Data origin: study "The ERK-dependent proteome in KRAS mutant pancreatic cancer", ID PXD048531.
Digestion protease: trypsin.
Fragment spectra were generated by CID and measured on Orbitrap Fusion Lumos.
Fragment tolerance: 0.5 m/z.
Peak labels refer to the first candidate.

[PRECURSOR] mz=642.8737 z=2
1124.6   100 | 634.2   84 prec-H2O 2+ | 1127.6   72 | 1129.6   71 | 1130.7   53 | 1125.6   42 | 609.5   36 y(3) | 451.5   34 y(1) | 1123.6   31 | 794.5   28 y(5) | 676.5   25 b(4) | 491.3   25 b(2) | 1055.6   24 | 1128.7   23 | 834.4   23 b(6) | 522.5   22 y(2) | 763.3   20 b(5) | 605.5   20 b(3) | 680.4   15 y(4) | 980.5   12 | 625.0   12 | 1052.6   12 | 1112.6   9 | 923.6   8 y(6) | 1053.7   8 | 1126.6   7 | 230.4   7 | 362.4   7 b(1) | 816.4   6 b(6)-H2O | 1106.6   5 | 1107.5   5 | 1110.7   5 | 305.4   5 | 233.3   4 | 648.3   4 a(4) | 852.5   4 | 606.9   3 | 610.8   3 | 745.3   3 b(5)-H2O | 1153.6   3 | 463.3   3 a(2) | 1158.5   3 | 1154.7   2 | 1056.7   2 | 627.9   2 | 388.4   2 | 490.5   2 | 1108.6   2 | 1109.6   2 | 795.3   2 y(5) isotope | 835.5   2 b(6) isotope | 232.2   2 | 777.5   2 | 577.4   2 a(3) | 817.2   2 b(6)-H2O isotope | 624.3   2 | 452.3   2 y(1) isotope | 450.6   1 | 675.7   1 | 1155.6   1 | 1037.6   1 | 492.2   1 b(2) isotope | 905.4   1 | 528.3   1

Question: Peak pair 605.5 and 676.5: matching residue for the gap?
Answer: That is a gap of 71.0, so it matches alanine (A) (residue mass 71.0).

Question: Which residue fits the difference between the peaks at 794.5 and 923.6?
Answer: The match is glutamate (E): gap 129.1, residue mass 129.0.

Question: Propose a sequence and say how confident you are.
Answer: (tmtpro)-GENASAK(tmtpro)
Confidence: secure

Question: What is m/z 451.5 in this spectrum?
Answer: What appears at m/z 451.5 is y(1), namely the last residue (K), charge 1+.